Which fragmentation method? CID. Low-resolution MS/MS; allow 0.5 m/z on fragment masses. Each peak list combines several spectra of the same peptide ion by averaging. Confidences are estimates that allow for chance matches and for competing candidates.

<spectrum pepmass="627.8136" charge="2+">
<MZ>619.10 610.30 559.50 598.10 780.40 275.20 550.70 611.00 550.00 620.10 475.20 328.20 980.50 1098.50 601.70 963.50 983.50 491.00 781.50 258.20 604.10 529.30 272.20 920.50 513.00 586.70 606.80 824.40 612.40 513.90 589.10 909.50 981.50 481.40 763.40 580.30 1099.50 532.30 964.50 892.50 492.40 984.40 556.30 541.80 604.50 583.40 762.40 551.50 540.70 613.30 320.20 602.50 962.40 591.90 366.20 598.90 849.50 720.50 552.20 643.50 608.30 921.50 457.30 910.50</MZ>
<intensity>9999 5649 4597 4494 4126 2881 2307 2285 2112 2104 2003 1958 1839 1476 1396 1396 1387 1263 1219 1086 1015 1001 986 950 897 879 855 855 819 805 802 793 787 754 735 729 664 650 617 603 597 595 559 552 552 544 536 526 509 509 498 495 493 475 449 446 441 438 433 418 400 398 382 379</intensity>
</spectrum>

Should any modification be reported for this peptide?
No.

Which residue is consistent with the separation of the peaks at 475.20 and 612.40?
They sit 137.20 apart, and that matches histidine (H) (residue mass 137.06).

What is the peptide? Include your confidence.
HHAEHSAGRPR (prob. 0.99)

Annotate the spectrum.
y2+ = 272.20; b2+ = 275.20; b3-H2O+ = 328.20; b4-H2O+ = 457.30; b4+ = 475.20; y9++ = 491.00; y5+ = 556.30; y10++ = 559.50; b5+ = 612.40; precursor-H2O++ = 619.10; y6+ = 643.50; y7-H2O+ = 762.40; y7-NH3+ = 763.40; y7+ = 780.40; y7+ isotope = 781.50; y8-NH3+ = 892.50; y8+ = 909.50; y8+ isotope = 910.50; y9-NH3+ = 963.50; y9-NH3+ isotope = 964.50; y9+ = 980.50; y9+ isotope = 981.50; b9+ = 983.50; b9+ isotope = 984.40

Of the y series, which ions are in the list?
y2, y5, y6, y7, y8, y9 and y10.